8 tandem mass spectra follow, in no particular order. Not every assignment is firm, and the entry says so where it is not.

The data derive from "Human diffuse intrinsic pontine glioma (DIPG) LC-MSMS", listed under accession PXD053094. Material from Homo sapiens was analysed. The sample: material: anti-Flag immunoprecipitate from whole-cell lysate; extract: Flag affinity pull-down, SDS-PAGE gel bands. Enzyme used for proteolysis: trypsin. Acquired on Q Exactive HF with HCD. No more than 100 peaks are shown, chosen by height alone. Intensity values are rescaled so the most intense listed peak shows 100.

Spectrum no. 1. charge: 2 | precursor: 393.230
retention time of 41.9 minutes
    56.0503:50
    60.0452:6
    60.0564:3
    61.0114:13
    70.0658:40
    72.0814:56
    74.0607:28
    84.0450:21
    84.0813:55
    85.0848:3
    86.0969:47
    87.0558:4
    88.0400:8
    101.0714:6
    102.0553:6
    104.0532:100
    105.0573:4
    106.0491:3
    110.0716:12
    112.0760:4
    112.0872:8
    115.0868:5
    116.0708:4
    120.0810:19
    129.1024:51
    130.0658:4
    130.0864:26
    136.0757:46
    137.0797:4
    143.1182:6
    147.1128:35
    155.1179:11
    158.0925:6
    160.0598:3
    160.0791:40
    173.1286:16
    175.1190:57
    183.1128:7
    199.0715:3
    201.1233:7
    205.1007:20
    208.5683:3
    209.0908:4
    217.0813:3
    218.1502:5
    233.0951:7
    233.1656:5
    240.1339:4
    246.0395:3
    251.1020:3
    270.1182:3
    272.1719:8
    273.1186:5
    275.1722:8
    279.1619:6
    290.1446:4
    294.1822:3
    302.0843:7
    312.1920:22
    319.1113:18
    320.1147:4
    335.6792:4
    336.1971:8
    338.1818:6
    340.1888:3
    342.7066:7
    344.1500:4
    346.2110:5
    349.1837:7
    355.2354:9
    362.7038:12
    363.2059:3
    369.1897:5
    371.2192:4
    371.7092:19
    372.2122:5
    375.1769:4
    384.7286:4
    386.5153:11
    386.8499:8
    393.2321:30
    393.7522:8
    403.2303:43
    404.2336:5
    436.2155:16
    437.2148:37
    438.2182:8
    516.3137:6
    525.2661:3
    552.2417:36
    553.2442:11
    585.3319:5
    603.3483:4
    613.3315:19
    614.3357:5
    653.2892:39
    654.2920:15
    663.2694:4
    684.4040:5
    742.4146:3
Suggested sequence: TVS[Dehydrated]LGAGAK 55%; T[Dehydrated]VSLGAGAK 15%
Localization is not certain.
Peaks accounted for (best match): {"147.11": "y1", "218.15": "y2", "275.17": "y3", "346.21": "y4", "403.23": "y5", "516.31": "y6", "585.33": "y7", "684.40": "y8", "342.71": "y8++", "201.12": "b2", "129.10": "y1-H2O", "130.09": "y1-NH3", "183.11": "b2-H2O", "74.06": "a1", "173.13": "a2", "393.23": "parent++", "240.13": "internal-S[Dehydrated]LG", "72.08": "imm. V", "84.08": "imm. K-NH3", "86.10": "imm. L/I", "85.08": "imm. K-NH3 isotope", "404.23": "y5 isotope"}

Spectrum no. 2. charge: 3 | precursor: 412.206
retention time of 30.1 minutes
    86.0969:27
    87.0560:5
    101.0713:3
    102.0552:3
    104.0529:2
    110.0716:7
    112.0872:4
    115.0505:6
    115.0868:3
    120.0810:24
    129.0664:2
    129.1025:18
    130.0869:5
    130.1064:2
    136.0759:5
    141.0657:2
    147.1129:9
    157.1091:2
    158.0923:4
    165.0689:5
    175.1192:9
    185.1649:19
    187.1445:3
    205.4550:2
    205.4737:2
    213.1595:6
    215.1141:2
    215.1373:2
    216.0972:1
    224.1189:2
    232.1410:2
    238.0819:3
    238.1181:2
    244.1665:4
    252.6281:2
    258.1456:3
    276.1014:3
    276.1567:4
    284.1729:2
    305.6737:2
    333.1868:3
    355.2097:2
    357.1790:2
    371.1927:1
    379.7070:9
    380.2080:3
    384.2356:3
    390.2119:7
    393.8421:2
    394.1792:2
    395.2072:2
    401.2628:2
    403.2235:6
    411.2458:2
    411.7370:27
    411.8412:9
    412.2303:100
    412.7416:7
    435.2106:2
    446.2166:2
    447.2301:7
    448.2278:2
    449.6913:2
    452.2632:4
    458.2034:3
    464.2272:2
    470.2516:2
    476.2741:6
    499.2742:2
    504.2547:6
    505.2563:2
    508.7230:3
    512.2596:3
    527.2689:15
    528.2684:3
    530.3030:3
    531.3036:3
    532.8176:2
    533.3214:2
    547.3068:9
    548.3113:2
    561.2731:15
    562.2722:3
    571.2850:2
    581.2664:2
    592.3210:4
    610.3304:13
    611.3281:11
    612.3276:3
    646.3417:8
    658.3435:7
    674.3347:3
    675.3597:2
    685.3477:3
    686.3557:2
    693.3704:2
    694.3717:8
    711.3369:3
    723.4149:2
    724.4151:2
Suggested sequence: NR[Methyl]GAGGFGGGGGTR 80%
Peaks accounted for: {"175.12": "y1", "333.19": "y3", "390.21": "y4", "447.23": "y5", "224.12": "y5++", "504.25": "y6", "252.63": "y6++", "561.27": "y7", "470.25": "b5", "527.27": "b6", "674.33": "b7", "157.11": "y1-H2O", "158.09": "y1-NH3", "215.11": "y5-H2O++", "395.21": "b4-H2O", "357.18": "b8-H2O++", "87.06": "a1", "499.27": "a6", "646.34": "a7", "216.10": "internal-GGT", "112.09": "imm. R-NH3", "120.08": "imm. F", "505.26": "y6 isotope", "528.27": "b6 isotope", "562.27": "y7 isotope"}

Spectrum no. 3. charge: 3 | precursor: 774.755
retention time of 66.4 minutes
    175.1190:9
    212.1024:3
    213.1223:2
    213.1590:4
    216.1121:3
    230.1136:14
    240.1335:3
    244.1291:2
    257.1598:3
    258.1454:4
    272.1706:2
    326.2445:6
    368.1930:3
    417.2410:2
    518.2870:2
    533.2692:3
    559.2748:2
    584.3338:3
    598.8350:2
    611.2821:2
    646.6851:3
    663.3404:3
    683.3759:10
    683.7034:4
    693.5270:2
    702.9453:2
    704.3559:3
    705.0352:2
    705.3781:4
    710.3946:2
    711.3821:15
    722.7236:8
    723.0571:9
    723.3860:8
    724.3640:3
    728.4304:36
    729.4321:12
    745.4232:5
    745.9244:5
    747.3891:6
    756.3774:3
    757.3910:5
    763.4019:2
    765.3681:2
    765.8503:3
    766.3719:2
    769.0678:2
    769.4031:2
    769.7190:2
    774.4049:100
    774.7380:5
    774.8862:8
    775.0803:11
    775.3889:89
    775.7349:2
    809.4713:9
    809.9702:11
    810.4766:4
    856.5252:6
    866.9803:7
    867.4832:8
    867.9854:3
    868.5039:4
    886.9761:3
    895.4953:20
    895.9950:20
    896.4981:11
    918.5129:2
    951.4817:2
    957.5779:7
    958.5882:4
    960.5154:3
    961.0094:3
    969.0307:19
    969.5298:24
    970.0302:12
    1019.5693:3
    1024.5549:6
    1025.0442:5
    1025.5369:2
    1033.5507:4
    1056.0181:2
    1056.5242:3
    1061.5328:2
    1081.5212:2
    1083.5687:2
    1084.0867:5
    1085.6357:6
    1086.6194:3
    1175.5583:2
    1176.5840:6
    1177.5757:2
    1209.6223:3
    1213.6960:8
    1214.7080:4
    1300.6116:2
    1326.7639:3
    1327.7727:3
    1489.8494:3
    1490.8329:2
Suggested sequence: GVTQFGN[Deamidated]KYIQQTKPLTLER 98%
Mods: deamidation on N7
Formula: C104H168N28O32
Calculated monoisotopic mass: 2321.2379 Da
Organism: Homo sapiens
Stretches of unproven order: G1-V2, P15-L16, L18-E19
Peaks accounted for: {"175.12": "y1", "417.24": "y3", "518.29": "y4", "728.43": "y6", "856.53": "y7", "957.58": "y8", "1085.64": "y9", "1213.70": "y10", "1326.76": "y11", "1489.85": "y12", "745.42": "y12++", "809.47": "y13++", "866.98": "y14++", "895.50": "y15++", "969.03": "y16++", "1083.57": "y18++", "722.72": "y18+++", "258.15": "b3", "533.27": "b5", "598.84": "y10-NH3++", "886.98": "y15-NH3++", "960.52": "y16-NH3++", "1024.55": "y17-NH3++", "240.13": "b3-H2O", "368.19": "b4-H2O", "769.07": "parent-NH3+++", "212.10": "internal-TQ-H2O", "230.11": "internal-TQ", "244.13": "internal-N[Deamidated]K", "723.06": "y18+++ isotope", "723.39": "y18+++ 2nd isotope", "729.43": "y6 isotope", "745.92": "y12++ isotope", "769.40": "parent-NH3+++ isotope", "809.97": "y13++ isotope", "810.48": "y13++ 2nd isotope", "867.48": "y14++ isotope", "867.99": "y14++ 2nd isotope", "896.00": "y15++ isotope", "896.50": "y15++ 2nd isotope", "958.59": "y8 isotope", "961.01": "y16-NH3++ isotope", "969.53": "y16++ isotope", "970.03": "y16++ 2nd isotope", "1214.71": "y10 isotope", "1327.77": "y11 isotope"}

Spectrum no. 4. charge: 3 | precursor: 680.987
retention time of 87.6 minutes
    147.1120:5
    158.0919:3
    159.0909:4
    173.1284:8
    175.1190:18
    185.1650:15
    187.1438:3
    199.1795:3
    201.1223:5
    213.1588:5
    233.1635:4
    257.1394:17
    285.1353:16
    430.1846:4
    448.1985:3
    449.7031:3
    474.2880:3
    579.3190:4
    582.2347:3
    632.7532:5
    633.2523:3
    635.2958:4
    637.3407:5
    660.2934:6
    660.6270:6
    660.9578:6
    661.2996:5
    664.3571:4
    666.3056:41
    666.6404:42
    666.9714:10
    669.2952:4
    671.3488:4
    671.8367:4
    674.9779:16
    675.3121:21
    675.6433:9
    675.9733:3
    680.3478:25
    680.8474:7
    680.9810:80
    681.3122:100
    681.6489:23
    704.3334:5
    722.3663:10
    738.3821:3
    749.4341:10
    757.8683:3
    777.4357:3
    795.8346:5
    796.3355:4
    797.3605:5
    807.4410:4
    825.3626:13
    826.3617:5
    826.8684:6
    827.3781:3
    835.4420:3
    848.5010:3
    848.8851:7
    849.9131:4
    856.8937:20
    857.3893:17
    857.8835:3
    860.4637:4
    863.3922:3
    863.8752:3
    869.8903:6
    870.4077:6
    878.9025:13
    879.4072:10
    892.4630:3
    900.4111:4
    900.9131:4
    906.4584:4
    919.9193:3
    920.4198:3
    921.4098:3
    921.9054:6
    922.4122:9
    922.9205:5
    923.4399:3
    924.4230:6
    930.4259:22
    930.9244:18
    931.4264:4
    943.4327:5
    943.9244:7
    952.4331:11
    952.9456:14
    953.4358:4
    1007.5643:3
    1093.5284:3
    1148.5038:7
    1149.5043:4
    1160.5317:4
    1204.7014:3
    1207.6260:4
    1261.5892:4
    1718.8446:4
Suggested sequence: unidentified

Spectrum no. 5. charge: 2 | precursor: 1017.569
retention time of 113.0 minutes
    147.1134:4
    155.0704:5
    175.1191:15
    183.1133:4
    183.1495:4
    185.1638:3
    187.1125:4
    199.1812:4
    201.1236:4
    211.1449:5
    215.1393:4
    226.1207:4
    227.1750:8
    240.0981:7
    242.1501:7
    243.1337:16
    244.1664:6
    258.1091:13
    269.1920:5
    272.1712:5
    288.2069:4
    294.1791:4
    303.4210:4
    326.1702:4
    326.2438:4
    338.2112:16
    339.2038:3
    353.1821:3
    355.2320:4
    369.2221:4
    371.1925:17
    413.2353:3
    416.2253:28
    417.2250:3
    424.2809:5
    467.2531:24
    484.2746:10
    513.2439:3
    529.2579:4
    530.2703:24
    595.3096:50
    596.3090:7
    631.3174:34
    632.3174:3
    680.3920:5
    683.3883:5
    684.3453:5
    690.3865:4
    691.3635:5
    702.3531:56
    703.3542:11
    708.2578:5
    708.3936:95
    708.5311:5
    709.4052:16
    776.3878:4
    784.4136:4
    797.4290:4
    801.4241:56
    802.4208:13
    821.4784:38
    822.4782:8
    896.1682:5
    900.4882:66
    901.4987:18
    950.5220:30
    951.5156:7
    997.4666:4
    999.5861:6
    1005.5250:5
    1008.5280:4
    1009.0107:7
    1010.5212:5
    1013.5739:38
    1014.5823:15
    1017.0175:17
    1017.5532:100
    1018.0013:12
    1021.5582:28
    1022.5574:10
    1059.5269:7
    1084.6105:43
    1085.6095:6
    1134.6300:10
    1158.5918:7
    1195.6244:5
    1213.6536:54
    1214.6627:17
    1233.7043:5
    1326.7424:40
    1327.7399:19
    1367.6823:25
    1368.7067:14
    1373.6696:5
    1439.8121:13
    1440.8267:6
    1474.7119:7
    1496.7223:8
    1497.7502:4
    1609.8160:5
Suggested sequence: [Glu->pyro-Glu]-EILEQLLEAIVVATNPSGR 70%
Peaks accounted for: {"175.12": "y1", "416.23": "y4", "530.27": "y5", "631.32": "y6", "702.35": "y7", "801.42": "y8", "900.49": "y9", "1013.57": "y10", "1084.61": "y11", "1213.65": "y12", "1326.74": "y13", "1439.81": "y14", "338.21": "b3", "467.25": "b4", "595.31": "b5", "708.39": "b6", "821.48": "b7", "950.52": "b8", "1021.56": "b9", "1134.63": "b10", "1233.70": "b11", "513.24": "y5-NH3", "684.35": "y7-H2O", "690.39": "b6-H2O", "691.36": "b6-NH3", "199.18": "internal-IL-CO", "215.14": "internal-LE-CO", "227.18": "internal-IL", "240.10": "internal-EQ-H2O", "242.15": "internal-QL", "243.13": "internal-LE", "258.11": "internal-EQ", "353.18": "internal-LEQ-H2O", "355.23": "internal-QLL", "371.19": "internal-LEQ", "484.27": "internal-ILEQ", "417.23": "y4 isotope", "596.31": "b5 isotope", "632.32": "y6 isotope", "703.35": "y7 isotope", "802.42": "y8 isotope", "822.48": "b7 isotope", "901.50": "y9 isotope", "1014.58": "y10 isotope", "1022.56": "b9 isotope", "1085.61": "y11 isotope", "1214.66": "y12 isotope", "1327.74": "y13 isotope", "1440.83": "y14 isotope"}

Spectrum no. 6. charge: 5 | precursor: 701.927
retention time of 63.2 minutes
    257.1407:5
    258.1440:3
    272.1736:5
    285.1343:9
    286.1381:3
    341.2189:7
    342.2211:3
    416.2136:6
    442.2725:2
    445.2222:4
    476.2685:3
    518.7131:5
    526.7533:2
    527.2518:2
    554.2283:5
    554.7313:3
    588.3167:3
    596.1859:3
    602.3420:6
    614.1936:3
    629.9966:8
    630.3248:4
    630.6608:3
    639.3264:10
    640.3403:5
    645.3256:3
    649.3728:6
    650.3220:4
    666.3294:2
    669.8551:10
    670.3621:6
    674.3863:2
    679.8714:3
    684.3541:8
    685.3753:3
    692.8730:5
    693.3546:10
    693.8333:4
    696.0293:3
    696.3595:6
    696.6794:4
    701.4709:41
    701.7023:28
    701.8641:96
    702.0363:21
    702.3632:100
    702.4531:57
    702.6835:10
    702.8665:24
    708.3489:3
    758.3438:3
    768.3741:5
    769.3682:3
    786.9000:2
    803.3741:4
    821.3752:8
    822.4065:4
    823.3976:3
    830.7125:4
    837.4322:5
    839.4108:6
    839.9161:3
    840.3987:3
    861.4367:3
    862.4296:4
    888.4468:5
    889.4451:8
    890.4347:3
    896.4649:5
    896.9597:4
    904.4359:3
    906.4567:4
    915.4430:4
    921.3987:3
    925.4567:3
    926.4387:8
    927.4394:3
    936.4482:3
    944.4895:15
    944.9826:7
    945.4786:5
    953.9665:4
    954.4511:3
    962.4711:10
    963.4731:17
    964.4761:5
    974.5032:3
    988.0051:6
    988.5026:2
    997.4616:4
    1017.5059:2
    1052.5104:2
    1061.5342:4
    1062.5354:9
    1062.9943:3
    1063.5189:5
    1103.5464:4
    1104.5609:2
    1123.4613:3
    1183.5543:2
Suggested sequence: HFPEAGIHYPDSTTGDGKPLATDYNGNC[Propionamide]SLEK 35%
Peaks accounted for: {"476.27": "y4", "650.32": "y5", "821.38": "y7", "862.43": "y15++", "285.13": "b2", "889.45": "b8", "445.22": "b8++", "1052.51": "b9", "526.75": "b9++", "803.37": "b23+++", "258.14": "y2-H2O", "257.14": "a2", "861.44": "a8", "286.14": "b2 isotope", "527.25": "b9++ isotope"}

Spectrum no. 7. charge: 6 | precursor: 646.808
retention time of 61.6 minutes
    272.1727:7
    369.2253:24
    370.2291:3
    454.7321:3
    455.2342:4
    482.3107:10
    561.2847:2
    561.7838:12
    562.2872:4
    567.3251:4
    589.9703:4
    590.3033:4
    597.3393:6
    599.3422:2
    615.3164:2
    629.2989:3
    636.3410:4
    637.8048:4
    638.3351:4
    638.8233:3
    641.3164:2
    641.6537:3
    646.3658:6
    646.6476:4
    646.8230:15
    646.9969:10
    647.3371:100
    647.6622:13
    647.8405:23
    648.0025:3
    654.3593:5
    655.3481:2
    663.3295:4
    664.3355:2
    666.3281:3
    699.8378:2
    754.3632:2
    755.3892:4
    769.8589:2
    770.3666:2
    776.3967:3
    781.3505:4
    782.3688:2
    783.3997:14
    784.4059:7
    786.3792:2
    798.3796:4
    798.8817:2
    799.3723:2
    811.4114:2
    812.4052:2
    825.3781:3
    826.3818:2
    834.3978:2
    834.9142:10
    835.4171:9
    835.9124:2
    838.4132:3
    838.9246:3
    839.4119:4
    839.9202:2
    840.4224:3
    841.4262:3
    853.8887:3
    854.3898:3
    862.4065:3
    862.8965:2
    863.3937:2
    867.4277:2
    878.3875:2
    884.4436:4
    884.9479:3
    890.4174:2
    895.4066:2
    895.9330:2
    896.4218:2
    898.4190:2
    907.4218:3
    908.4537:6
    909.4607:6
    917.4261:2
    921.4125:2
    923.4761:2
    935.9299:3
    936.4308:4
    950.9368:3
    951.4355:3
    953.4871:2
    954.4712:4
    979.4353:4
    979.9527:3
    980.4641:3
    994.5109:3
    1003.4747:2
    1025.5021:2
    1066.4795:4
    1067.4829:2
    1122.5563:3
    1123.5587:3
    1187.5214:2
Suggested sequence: not identified

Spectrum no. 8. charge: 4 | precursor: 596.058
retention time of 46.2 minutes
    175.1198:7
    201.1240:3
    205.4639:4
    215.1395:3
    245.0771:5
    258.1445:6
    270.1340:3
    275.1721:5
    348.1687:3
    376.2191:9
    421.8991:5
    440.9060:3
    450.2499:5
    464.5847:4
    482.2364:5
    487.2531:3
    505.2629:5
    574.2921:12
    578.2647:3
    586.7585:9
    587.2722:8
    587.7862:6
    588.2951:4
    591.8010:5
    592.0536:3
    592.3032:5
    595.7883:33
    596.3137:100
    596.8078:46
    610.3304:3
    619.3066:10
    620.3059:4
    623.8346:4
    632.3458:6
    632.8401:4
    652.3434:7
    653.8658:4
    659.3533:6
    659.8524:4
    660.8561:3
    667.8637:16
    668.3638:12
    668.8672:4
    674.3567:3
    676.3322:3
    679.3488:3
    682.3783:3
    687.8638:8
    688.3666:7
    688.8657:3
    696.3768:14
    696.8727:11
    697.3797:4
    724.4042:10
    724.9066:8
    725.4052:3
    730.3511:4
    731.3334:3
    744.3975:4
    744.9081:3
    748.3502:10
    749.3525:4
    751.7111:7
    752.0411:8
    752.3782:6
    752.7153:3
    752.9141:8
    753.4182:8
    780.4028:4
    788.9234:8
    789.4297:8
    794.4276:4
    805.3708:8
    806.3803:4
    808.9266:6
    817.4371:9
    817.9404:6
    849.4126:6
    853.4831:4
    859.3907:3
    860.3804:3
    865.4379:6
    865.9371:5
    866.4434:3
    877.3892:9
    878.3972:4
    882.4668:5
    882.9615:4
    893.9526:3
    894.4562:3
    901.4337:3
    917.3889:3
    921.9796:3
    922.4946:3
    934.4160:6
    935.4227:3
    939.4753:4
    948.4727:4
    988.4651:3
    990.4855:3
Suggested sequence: KSEH[Carbamidomethyl]LSVRPQTALEENETQK 25%; KSE[Carbamidomethyl]HLSVRPQTALEENETQK 10%; [Carbamidomethyl]-KSEHLSVRPQTALEENETQK 10%; KSEHLSVRPQTALE[Carbamidomethyl]ENETQK 10%
Localization is not certain.
Peaks accounted for (best match): {"275.17": "y2", "376.22": "y3", "505.26": "y4", "619.31": "y5", "748.35": "y6", "877.39": "y7", "990.49": "y8", "865.44": "y15++", "921.98": "y16++", "751.71": "y19+++", "270.13": "b4++", "652.34": "b5", "610.33": "b10++", "440.91": "b11+++", "696.38": "b12++", "464.58": "b12+++", "752.91": "b13++", "817.44": "b14++", "258.14": "y2-NH3", "487.25": "y4-H2O", "859.39": "y7-H2O", "687.86": "b12-NH3++", "744.40": "b13-NH3++", "808.93": "b14-NH3++", "591.80": "parent-NH3++++", "592.05": "parent-NH3++++ isotope", "592.30": "parent-NH3++++ 2nd isotope", "620.31": "y5 isotope", "688.37": "b12-NH3++ isotope", "688.87": "b12-NH3++ 2nd isotope", "696.87": "b12++ isotope", "697.38": "b12++ 2nd isotope", "749.35": "y6 isotope", "752.04": "y19+++ isotope", "752.38": "y19+++ 2nd isotope", "752.72": "y19+++ 3rd isotope", "753.42": "b13++ isotope", "817.94": "b14++ isotope", "865.94": "y15++ isotope", "866.44": "y15++ 2nd isotope", "878.40": "y7 isotope"}